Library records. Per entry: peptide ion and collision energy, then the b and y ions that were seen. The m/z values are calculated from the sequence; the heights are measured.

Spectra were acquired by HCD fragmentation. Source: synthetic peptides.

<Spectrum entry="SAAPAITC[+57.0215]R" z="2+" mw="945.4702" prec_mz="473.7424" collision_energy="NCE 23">
<mzs>159.08 230.11 327.17 335.15 359.19 394.71 398.20 430.23 436.20 511.29 549.28 620.32 717.37 788.41</mzs>
<intensities>0.14 0.15 0.01 0.01 1.00 0.28 0.01 0.01 0.06 0.01 0.06 0.06 0.42 0.06</intensities>
<ion>"b2" "b3" "b4" "y2" "y6++" "y7++" "b5" "y8++" "y3" "b6" "y4" "y5" "y6" "y7"</ion>
</Spectrum>

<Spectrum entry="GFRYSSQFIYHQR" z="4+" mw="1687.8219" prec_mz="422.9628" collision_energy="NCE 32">
<mzs>175.12 220.62 302.15 303.18 358.70 361.20 432.23 440.24 496.26 583.29 603.30 611.29 698.33 716.38 863.45</mzs>
<intensities>0.39 0.19 0.25 0.33 0.08 0.20 0.20 0.62 0.18 0.09 1.00 0.07 0.06 0.34 0.06</intensities>
<ion>"y1" "y3++" "y4++" "y2" "y5++" "b3" "y6++" "y3" "y7++" "y9++" "y4" "b5" "b6" "y5" "y6"</ion>
</Spectrum>

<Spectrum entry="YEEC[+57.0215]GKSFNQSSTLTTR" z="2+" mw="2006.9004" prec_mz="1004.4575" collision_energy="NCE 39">
<mzs>175.12 276.17 293.11 377.21 422.16 490.30 591.35 678.38 685.36 765.41 767.30 893.47 1007.51 1154.58 1241.61 1369.71 1426.73 1586.76 1715.80</mzs>
<intensities>0.37 0.15 0.78 0.24 0.22 0.14 0.08 0.22 0.06 0.43 0.04 0.26 0.42 0.46 1.00 0.13 0.25 0.08 0.07</intensities>
<ion>"y1" "y2" "b2" "y3" "b3" "y4" "y5" "y6" "y12++" "y7" "b6" "y8" "y9" "y10" "y11" "y12" "y13" "y14" "y15"</ion>
</Spectrum>